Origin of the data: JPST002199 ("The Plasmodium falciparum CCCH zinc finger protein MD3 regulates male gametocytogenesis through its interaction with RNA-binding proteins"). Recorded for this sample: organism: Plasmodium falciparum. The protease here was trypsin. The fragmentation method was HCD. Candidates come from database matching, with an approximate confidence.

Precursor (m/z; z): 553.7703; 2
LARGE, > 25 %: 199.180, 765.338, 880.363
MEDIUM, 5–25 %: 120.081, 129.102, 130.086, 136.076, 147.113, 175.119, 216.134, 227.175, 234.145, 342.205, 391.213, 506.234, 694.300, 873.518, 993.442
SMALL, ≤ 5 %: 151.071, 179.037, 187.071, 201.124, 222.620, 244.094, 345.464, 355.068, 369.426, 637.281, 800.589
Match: LIDAGMDICR
Match confidence: very strong
Molecular formula: C45H79N13O15S2; Precursor error: +0.0 ppm; Intensity explained: 76%; Bond coverage: 8 of 9; Precursor neutral mass: 1105.526 Da; Order taken from the database: I8-C9
Peak annotations: 880.363 [y8+], 199.180 [a2+], 765.338 [y7+], 694.300 [y6+], 391.213 [y3+], 227.175 [b2+], 342.205 [b3+], 175.119 [y1+], 993.442 [y9+], 506.234 [y4+], 637.281 [y5+], 244.094 [internal-DAG], 187.071 [internal-DA]